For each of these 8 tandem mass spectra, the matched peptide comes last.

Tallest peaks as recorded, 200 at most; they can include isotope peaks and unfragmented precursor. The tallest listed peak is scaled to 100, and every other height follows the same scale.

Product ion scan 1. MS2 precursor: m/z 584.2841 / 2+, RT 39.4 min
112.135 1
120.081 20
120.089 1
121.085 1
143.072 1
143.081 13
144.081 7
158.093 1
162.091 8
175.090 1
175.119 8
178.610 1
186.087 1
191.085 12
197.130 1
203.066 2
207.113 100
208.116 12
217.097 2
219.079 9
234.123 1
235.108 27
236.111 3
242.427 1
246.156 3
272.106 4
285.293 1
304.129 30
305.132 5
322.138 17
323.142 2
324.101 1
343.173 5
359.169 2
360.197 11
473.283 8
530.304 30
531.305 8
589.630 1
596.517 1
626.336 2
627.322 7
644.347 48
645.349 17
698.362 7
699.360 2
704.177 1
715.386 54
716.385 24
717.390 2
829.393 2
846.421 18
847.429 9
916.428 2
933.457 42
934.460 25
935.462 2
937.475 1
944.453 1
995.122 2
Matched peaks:
ion	m/z
a2	207.113
y7	715.386
y6	644.347
y9	933.457
b3-H2O	304.129
y5	530.304
b2	235.108
y9 iso1	934.460
y7 iso1	716.385
Imm-F	120.081
y8	846.421
y6 iso1	645.349
b3	322.138
int. SM-CO	191.085
a2 iso1	208.116
y3	360.197
int. SM	219.079
y8 iso1	847.429
y1	175.119
y5 iso1	531.305
y4	473.283
y7-NH3	698.362
y6-NH3	627.322
b3-H2O iso1	305.132
y3-NH3	343.173
y2	246.156
b2 iso1	236.111
y7 iso2	717.390
y8-NH3	829.393
y9-NH3	916.428
y9 iso2	935.462
b2-H2O	217.097
b3 iso1	323.142
y7-NH3 iso1	699.360
y1-NH3	158.093
Imm-F iso1	121.085
int. AN	186.087
Likeliest peptide: SFSMANGLNAR - 99%
Monoisotopic mass: 1166.5502 Da
Source protein: Ras-related protein Rab-40B (RAB40B, Q12829)
Position in protein: 224-234

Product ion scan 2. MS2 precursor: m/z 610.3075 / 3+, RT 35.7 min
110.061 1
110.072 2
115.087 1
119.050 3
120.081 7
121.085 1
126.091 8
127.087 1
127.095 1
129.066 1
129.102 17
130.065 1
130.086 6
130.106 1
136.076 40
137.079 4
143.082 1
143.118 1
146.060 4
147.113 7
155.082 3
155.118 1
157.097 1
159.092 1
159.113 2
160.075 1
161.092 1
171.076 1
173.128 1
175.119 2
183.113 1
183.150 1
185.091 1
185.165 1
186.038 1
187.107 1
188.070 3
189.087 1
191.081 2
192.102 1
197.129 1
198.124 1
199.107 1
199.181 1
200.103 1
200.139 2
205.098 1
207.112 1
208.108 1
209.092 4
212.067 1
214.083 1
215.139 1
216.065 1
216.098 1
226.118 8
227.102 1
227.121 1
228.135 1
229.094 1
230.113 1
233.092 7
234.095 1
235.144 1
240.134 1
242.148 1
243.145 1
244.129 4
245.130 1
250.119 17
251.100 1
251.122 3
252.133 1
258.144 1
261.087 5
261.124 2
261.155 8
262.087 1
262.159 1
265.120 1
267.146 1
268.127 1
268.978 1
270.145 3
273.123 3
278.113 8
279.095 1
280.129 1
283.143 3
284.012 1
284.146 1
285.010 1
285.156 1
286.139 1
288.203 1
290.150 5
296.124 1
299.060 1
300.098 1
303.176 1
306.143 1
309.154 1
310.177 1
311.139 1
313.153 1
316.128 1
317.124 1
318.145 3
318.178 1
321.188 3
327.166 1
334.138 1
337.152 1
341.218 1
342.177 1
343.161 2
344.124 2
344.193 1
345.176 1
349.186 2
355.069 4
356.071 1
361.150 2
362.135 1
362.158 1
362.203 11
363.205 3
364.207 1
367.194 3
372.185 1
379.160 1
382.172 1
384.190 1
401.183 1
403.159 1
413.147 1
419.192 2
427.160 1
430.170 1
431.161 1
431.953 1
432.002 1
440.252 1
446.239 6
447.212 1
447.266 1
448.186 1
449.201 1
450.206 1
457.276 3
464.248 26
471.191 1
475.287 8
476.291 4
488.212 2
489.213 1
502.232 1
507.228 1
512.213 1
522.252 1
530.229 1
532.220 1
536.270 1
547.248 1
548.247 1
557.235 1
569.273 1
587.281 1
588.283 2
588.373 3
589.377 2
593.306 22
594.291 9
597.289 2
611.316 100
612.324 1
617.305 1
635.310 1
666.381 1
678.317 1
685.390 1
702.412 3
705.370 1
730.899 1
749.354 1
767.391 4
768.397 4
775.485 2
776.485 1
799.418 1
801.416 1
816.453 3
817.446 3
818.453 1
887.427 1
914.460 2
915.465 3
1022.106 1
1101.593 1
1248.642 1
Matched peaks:
ion	m/z
Imm-Y	136.076
a2	250.119
y1-H2O	129.102
y3	362.203
b2	278.113
y4	475.287
y2	261.155
Imm-K(ac)-NH3	126.091
y1	147.113
y1-NH3	130.086
b2-NH3	261.087
y13-H2O 2+	767.391
Imm-Y iso1	137.079
y2-NH3	244.129
y4 iso1	476.291
y5	588.373
y6	702.412
y3 iso1	363.205
y4-H2O	457.276
a2 iso1	251.122
y7	816.453
b3-H2O	361.150
y5 iso1	589.377
int. YDK[Acetyl]	449.201
b3-NH3	362.135
y3-NH3	345.176
b3	379.160
b4-H2O	448.186
y3-H2O	344.193
b5-H2O	547.248
y1-H2O iso1	130.106
y2-NH3 iso1	245.130
y6-NH3	685.390
y2-H2O	243.145
int. NLL	341.218
y9	1101.593
b5-H2O iso1	548.247
b8 2+	507.228
b2-NH3 iso1	262.087
int. NNL	342.177
y3 iso2	364.207
int. YDK[Acetyl] iso1	450.206
Imm-K(ac)	143.118
y2 iso1	262.159
Imm-K(ac)-NH3 iso1	127.095
Likeliest peptide: NYTSVYDK[Acetyl]NNLLTNK - 99%
Monoisotopic mass: 1827.9003 Da
Source protein: Guanine deaminase (GDA, Q9Y2T3)
Position in protein: 260-274

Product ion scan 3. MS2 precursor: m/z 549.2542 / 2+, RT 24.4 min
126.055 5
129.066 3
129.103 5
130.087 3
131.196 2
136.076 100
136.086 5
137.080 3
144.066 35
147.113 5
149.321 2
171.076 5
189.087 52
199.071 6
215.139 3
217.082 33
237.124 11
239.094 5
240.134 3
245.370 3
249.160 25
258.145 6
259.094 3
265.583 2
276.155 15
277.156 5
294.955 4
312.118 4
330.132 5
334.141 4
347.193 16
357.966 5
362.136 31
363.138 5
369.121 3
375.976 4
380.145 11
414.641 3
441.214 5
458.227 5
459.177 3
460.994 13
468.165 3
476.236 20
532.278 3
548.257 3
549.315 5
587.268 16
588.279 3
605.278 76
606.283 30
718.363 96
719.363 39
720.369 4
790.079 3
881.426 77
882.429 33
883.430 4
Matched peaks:
ion	m/z
Imm-Y	136.076
y6	718.363
y7	881.426
y5	605.278
a2	189.087
y6 iso1	719.363
b2	217.082
y7 iso1	882.429
b3-H2O	362.136
y5 iso1	606.283
int. YI-CO	249.160
y4	476.236
y3	347.193
y5-H2O	587.268
y2	276.155
b3	380.145
b2-H2O	199.071
y2-H2O	258.145
y1	147.113
b3-H2O iso1	363.138
y4-H2O	458.227
int. YI	277.156
int. EEA	330.132
y1-H2O	129.103
y7 2+	441.214
y7 iso2	883.430
int. EEA-H2O	312.118
y6 iso2	720.369
int. EE	259.094
y1-NH3	130.087
Imm-Y iso1	137.080
Likeliest peptide: DTYIEEAEK - 99%
Monoisotopic mass: 1096.4924 Da
Source protein: Microtubule-associated tumor suppressor 1 (MTUS1, Q9ULD2)
Position in protein: 1020-1028

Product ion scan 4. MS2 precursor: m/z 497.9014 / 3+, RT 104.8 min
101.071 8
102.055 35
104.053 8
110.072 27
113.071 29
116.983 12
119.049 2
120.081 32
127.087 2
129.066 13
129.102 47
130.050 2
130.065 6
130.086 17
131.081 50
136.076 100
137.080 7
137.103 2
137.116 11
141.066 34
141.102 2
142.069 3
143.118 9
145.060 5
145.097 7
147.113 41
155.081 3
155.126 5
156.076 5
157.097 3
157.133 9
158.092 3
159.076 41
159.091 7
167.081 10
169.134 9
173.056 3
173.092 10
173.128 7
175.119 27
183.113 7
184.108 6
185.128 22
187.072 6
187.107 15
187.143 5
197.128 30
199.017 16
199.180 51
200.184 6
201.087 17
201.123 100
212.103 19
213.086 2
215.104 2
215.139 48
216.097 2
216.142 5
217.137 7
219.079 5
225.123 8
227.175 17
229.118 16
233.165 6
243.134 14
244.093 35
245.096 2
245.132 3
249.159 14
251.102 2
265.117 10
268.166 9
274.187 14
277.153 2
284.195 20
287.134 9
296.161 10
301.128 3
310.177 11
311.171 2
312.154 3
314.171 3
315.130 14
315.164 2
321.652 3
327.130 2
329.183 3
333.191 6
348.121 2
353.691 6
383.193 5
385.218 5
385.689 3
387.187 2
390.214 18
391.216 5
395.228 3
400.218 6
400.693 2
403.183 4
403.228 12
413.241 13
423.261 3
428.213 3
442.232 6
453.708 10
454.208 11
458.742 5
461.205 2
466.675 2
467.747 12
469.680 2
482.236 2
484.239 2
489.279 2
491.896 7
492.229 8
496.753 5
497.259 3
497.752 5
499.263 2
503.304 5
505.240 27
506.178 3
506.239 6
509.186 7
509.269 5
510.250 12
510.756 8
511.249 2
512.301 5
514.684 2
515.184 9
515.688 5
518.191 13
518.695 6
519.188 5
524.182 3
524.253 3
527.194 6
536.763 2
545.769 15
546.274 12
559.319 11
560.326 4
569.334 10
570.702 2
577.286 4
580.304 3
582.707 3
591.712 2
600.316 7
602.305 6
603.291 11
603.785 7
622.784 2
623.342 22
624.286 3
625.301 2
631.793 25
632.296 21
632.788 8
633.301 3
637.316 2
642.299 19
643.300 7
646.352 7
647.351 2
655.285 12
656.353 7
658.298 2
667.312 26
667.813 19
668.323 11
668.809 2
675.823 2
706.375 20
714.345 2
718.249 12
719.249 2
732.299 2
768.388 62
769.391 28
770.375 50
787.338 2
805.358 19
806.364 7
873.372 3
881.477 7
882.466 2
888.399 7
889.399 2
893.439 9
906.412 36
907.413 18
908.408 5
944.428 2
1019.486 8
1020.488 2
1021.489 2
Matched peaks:
ion	m/z
Imm-Y	136.076
a2	131.081
y1-H2O	129.102
b2	159.076
y1	147.113
y7	906.412
int. AGD	244.093
b2-H2O	141.066
Imm-H	110.072
y4	505.240
y12 2+	667.312
y11 2+	631.793
y11 2+ iso1	632.296
y5	642.299
y12 2+ iso1	667.813
b3-H2O	212.103
y6	805.358
y7 iso1	907.413
y3	390.214
y1-NH3	130.086
y9 2+	545.769
int. AGDA	315.130
y9 2+ iso1	546.274
y8 2+	510.250
y7 2+ iso1	454.208
y7 2+	453.708
b4	287.134
precursor-NH3 3+	492.229
y8 2+ iso1	510.756
y8	1019.486
Imm-W	159.091
Imm-Y iso1	137.080
y6 iso1	806.364
precursor-H2O 3+	491.896
y7-H2O	888.399
y5 iso1	643.300
y4 iso1	506.239
y2	333.191
y7 iso2	908.408
y3 iso1	391.216
y6 2+	403.183
y5 2+	321.652
b2-H2O iso1	142.069
y8 iso2	1021.489
y9-H2O 2+	536.763
y7-H2O iso1	889.399
y11-H2O 2+	622.784
int. AGD iso1	245.096
y8 iso1	1020.488
Likeliest peptide: GTAGDALTYHN[Deamidated]GWK - 99%
Monoisotopic mass: 1490.6790 Da
Source protein: Tenascin-N (TNN, Q9UQP3)
Position in protein: 1196-1209

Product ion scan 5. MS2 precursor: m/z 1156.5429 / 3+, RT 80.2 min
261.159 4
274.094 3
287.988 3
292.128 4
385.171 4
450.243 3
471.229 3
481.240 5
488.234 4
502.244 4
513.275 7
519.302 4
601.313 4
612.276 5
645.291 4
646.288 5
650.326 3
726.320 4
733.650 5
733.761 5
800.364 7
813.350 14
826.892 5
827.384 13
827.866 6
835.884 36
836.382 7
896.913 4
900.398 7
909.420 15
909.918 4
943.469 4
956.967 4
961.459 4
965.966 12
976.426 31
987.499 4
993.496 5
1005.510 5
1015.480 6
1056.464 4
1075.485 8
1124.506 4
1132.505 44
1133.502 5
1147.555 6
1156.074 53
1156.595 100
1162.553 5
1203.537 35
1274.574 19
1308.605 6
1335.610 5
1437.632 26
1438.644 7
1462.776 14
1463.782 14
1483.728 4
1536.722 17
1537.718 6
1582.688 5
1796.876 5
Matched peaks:
ion	m/z
y10	1132.505
b15 2+	835.884
y11	1203.537
y8	976.426
y13	1437.632
y12	1274.574
y14	1536.722
b16 2+	909.420
y7	813.350
b15-NH3 2+	827.384
b17 2+	965.966
y9	1075.485
b15 2+ iso1	836.382
b16-H2O 2+	900.398
b14 2+	800.364
y13 iso1	1438.644
b12	1308.605
b18 2+	1015.480
y14 iso1	1537.718
y4	481.240
y16	1796.876
b14-NH3	1582.688
y10 iso1	1133.502
b15-H2O 2+	826.892
y5	612.276
b12-NH3 2+	646.288
b11-NH3	1162.553
b16 2+ iso1	909.918
int. YQ	292.128
int. FL	261.159
b17-H2O 2+	956.967
y6	726.320
b6	650.326
b4	450.243
Likeliest peptide: QHALAEGLTEEEYQAFLVYAAGVYSNMGNYK at M+1 - 90%
Monoisotopic mass: 3465.6187 Da
Source protein: Dipeptidyl peptidase 3 (DPP3, Q9NY33)
Position in protein: 77-107

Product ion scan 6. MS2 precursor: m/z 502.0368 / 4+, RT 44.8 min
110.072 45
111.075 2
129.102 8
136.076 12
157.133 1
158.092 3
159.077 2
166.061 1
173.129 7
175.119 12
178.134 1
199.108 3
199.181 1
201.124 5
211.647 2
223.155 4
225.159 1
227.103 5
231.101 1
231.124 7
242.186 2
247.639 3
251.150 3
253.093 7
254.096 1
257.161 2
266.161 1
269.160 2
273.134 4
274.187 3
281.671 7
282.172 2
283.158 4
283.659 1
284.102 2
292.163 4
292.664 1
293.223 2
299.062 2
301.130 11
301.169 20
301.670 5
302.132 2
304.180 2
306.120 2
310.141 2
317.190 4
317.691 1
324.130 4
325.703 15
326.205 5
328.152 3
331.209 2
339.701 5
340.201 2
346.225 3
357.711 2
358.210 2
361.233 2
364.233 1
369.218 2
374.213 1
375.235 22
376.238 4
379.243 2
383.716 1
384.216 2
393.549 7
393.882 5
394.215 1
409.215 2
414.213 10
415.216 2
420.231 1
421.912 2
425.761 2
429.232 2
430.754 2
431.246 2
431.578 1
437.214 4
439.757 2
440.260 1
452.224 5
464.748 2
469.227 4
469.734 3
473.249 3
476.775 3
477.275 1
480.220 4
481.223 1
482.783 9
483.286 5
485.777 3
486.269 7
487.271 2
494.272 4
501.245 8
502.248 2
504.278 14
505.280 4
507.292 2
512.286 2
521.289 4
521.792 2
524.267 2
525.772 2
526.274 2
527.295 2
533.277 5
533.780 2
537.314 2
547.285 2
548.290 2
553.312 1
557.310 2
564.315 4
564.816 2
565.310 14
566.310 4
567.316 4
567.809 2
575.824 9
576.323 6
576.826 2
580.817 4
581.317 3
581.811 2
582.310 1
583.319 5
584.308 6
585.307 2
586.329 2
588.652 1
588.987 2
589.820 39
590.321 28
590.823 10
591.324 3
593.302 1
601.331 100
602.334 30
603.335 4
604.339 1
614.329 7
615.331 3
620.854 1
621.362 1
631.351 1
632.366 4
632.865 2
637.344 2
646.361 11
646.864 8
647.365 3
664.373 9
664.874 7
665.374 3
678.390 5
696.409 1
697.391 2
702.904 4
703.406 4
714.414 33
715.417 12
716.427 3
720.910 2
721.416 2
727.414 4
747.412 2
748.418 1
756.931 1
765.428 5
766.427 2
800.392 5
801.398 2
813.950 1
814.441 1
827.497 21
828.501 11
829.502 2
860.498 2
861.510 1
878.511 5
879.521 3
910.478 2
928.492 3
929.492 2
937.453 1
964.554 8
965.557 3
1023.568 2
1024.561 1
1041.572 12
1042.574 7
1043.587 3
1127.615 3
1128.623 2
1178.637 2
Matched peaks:
ion	m/z
y5	601.331
Imm-H	110.072
b10 2+	589.820
y6	714.414
y5 iso1	602.334
b10 2+ iso1	590.321
y3	375.235
y7	827.497
y5 2+	301.169
b5	565.310
y4	504.278
y1	175.119
y6 iso1	715.417
Imm-Y	136.076
b9	1041.572
b11 2+	646.361
y7 iso1	828.501
int. YH	301.130
int. IYH	414.213
b10 2+ iso2	590.823
y11 2+	664.373
y8 2+	482.783
int. SIYH	501.245
y8	964.554
b11 2+ iso1	646.864
b9 iso1	1042.574
y11 2+ iso1	664.874
b10 3+	393.549
int. LS-CO	173.129
y4-H2O	486.269
int. HD	253.093
y5-NH3	584.308
b6 2+	339.701
int. KHDA	452.224
int. PE	227.103
y5-H2O	583.319
y8 2+ iso1	483.286
y5 2+ iso1	301.670
b7	765.428
b8	878.511
int. LS	201.124
b10 3+ iso1	393.882
b6	678.390
y5 iso2	603.335
y9 2+	564.315
b5 iso1	566.310
int. YH-CO	273.134
b9 2+	521.289
b10-H2O 2+	580.817
b5 2+	283.158
int. HI-CO	223.155
b12 2+	702.904
y4 iso1	505.280
b4	494.272
y3 iso1	376.238
b12 2+ iso1	703.406
y5-H2O 2+	292.163
int. HDA	324.130
int. HDAL	437.214
y8 iso1	965.557
int. PE-CO	199.108
y2	274.187
int. PET	328.152
y11 2+ iso2	665.374
y9	1127.615
b4 2+	247.639
b11 2+ iso2	647.365
b10-H2O 2+ iso1	581.317
b8 iso1	879.521
int. HI	251.150
b9 iso2	1043.587
b10 2+ iso3	591.324
y1-NH3	158.092
b11 3+	431.246
b8 2+	439.757
int. IYHI	527.295
int. IYH iso1	415.216
y6-NH3	697.391
y12 2+ iso1	721.416
b9 2+ iso1	521.792
b2	242.186
b3	379.243
y7 iso2	829.502
b6 2+ iso1	340.201
y3-NH3	358.210
y9 2+ iso1	564.816
y6 2+	357.711
y5-NH3 iso1	585.307
y9 iso1	1128.623
int. SIYH iso1	502.248
Imm-H iso1	111.075
int. PET-H2O	310.141
y12 2+	720.910
b8-H2O 2+	430.754
y2-NH3	257.161
int. YH iso1	302.132
b9-H2O	1023.568
b10	1178.637
b7 iso1	766.427
a5	537.314
b9-H2O 2+	512.286
b8-H2O	860.498
y4-H2O iso1	487.271
b3-H2O	361.233
b7-H2O	747.412
int. HD iso1	254.096
b8 2+ iso1	440.260
b7-H2O iso1	748.418
b2-NH3	225.159
b10 3+ iso2	394.215
int. HIL	364.233
y6-H2O	696.409
y5 iso3	604.339
b11 3+ iso1	431.578
y5-H2O 2+ iso1	292.664
y10 2+	620.854
b5 2+ iso1	283.659
int. KH	266.161
y15 3+	588.652
y14 2+	813.950
b7-H2O 2+	374.213
y16 3+	631.351
Likeliest peptide: IKHDALSIYHILPETVR - 99%
Monoisotopic mass: 2004.1156 Da
Source protein: Putative methyltransferase NSUN7 (NSUN7, Q8NE18)
Position in protein: 177-193

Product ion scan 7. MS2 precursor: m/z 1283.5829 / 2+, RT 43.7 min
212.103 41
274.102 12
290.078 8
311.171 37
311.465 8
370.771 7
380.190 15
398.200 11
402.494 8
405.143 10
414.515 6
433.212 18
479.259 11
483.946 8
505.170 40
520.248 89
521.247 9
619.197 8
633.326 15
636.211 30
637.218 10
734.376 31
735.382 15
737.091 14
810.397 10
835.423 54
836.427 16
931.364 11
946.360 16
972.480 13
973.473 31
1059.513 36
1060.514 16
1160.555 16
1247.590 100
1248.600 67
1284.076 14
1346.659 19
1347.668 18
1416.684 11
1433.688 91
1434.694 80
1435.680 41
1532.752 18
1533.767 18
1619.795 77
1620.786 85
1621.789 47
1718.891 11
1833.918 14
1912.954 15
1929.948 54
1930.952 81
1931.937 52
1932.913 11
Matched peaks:
ion	m/z
y13	1247.590
y15	1433.688
y6	520.248
y17 iso1	1620.786
y20 iso1	1930.952
y15 iso1	1434.694
y17	1619.795
y13 iso1	1248.600
y9	835.423
y20	1929.948
y17 iso2	1621.789
int. PN	212.103
int. PNV	311.171
y11	1059.513
y8	734.376
b6	636.211
y14	1346.659
y16 iso1	1533.767
y14 iso1	1347.668
y16	1532.752
y5	433.212
y12	1160.555
y11 iso1	1060.514
b9	946.360
y9 iso1	836.427
y8 iso1	735.382
y7	633.326
y20-NH3	1912.954
y10	972.480
int. SGE	274.102
int. PNVS	398.200
y15-NH3	1416.684
b4	405.143
y17 2+	810.397
b6 iso1	637.218
y6 iso1	521.247
int. EC[Carbamidomethyl]	290.078
Likeliest peptide: MSGEC[Carbamidomethyl]APNVSVSVSTSHTTISGGGSR at M+1 - 90%
Monoisotopic mass: 2564.1595 Da
Source protein: Keratin, type II cytoskeletal 1 (KRT1, P04264)
Position in protein: 493-518

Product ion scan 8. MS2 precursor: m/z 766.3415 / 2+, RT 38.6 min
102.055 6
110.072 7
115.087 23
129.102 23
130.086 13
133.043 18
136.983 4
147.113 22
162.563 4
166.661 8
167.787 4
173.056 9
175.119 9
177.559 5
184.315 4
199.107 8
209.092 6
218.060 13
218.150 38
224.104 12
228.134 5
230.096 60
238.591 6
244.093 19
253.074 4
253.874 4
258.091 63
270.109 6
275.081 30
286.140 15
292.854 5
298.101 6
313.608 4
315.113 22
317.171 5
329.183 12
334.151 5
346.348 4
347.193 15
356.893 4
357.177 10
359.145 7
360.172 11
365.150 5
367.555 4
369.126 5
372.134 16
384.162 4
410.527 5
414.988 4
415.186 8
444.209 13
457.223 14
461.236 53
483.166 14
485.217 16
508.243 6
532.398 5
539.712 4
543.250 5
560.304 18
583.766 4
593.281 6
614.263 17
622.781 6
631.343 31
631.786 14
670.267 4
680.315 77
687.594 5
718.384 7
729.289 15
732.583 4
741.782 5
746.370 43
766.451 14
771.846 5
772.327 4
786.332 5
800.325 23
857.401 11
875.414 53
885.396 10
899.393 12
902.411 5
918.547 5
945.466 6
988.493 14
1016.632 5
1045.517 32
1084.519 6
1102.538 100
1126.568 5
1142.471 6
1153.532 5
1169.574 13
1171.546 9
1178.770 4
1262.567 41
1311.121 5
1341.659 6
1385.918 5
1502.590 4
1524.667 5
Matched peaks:
ion	m/z
y11	1102.538
y13 2+	680.315
int. PC[Carbamidomethyl]	258.091
int. PC[Carbamidomethyl]-CO	230.096
y4	461.236
y8	875.414
y7	746.370
y12	1262.567
y2	218.150
y10	1045.517
y6	631.343
int. C[Carbamidomethyl]GG	275.081
y1-H2O	129.102
int. PC[Carbamidomethyl]G	315.113
y1	147.113
int. NE	244.093
y5	560.304
Imm-C(cam)	133.043
int. PC[Carbamidomethyl]GGLE	614.263
int. PC[Carbamidomethyl]GG	372.134
int. PC[Carbamidomethyl]GGL	485.217
y3	347.193
int. DAV	286.140
y9	988.493
y12 2+	631.786
y4-NH3	444.209
y1-NH3	130.086
int. C[Carbamidomethyl]G	218.060
y3-H2O	329.183
y8-H2O	857.401
int. GGLE	357.177
b1	173.056
int. GLED	415.186
b2	270.109
y11-H2O	1084.519
Imm-E	102.055
y12-H2O 2+	622.781
int. GGL	228.134
Likeliest peptide: [Carbamyl]-EPC[Carbamidomethyl]GGLEDAVNEAK - 99%
Monoisotopic mass: 1530.6620 Da
Source protein: Collagen alpha-1(VI) chain (COL6A1, P12109)
Position in protein: 167-180

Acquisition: Source organism: Homo sapiens. The sample was digested using trypsin. Fragmentation used: HCD.